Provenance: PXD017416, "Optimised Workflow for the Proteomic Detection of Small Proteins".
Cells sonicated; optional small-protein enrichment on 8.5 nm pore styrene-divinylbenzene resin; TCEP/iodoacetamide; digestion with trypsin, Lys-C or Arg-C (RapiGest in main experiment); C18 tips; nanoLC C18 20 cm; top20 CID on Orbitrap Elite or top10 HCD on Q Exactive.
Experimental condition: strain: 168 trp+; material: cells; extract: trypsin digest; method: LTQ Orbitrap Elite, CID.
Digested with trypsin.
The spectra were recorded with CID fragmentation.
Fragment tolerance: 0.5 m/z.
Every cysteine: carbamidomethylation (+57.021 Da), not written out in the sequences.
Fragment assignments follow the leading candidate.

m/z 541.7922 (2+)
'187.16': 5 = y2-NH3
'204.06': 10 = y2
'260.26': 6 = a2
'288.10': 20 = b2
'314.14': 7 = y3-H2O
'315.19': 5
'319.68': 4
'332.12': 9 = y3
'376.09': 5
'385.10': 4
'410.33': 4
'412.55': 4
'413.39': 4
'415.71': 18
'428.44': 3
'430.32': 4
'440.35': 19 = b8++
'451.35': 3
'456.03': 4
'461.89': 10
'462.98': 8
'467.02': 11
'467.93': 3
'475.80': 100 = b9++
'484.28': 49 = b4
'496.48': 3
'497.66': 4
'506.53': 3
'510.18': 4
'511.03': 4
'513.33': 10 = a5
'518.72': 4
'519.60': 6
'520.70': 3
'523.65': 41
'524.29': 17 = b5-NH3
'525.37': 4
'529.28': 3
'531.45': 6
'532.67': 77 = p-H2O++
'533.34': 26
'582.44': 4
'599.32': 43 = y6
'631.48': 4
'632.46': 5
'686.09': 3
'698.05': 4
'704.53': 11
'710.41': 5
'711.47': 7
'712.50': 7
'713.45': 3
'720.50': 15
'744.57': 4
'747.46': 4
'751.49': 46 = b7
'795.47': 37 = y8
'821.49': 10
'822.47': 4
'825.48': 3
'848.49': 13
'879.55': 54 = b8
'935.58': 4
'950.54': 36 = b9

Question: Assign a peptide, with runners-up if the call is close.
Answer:
1. RMPVGPIQAN 0.99

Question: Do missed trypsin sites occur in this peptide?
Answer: 1: after R1.

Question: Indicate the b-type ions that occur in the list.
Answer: b2, b4, b7, b8 and b9.